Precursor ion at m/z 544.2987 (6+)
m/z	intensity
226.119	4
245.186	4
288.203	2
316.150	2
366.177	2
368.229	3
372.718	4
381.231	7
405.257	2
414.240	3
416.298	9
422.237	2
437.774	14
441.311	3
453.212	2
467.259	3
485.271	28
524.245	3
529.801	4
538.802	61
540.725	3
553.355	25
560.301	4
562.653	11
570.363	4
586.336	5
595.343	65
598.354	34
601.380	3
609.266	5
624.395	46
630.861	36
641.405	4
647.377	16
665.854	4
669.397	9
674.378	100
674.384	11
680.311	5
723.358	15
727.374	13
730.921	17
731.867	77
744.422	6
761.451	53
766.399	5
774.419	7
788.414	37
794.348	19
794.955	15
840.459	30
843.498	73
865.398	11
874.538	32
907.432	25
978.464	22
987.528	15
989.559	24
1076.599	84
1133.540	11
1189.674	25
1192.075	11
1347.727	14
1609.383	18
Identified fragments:
  288.203 y2 +LR
  416.298 y3 +K
  553.355 y4 +H
  624.395 y5 +A
  761.451 y6 +H
  381.231 y6 2+
  874.538 y7 +L
  437.774 y7 2+
  989.559 y8 +D
  1076.599 y9 +S
  538.802 y9 2+
  1189.674 y10 +L
  595.343 y10 2+
  630.861 y11 2+ +A
  674.378 y12 2+ +S
  730.921 y13 2+ +L
  794.955 y15 2+ +GA
  562.653 y16 3+ +P
  414.240 b4
  485.271 b5 +A
  598.354 b6 +L
  669.397 b7 +A
  560.301 b12 2+
  731.867 b15 2+ +LDD
  788.414 b16 2+ +L
  744.422 y6-NH3
  372.718 y6-NH3 2+
  529.801 y9-H2O 2+
  586.336 y10-H2O 2+
  467.259 b5-H2O
  766.399 b8-NH3
  723.358 b15-NH3 2+
  570.363 a6
  226.119 internal PGA
  316.150 internal LSD
  366.177 internal HLD
  453.212 internal SDLH
Sequences that fit:
1. KVADALANAAGHLDDLPGALSALSDLHAHKLR | almost certain, 99%
Elemental formula: C142H234N44O44
Explained intensity: 72%
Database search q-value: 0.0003
Precursor neutral mass: 3259.749 Da
Residues the ladder does not order: K1-D4, N8-H12, L13-D15, G18-A19, L31-R32

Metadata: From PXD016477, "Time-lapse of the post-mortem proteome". This sample is of Mus musculus origin. Protease for the digest: trypsin. Instrument of acquisition: Q Exactive.